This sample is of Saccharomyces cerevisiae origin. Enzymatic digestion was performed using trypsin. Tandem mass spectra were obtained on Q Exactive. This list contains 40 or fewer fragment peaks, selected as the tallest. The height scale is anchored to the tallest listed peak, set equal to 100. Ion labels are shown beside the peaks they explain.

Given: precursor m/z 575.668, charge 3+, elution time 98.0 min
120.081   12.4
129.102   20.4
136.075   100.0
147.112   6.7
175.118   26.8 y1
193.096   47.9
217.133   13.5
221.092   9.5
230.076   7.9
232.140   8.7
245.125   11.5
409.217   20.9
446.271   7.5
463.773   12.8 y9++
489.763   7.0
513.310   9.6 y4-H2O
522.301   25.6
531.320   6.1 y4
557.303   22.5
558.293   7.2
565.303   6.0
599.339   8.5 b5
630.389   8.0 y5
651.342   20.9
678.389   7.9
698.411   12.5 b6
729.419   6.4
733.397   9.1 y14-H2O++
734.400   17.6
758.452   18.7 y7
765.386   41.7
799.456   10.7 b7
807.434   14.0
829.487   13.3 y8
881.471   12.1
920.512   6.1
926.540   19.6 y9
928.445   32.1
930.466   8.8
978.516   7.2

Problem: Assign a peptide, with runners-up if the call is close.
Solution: KLEDLVTPAGAVDLKR - confident, 99%

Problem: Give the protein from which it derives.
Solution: Sulfite reductase [NADPH] flavoprotein component (MET10, P39692), residues 766 to 781.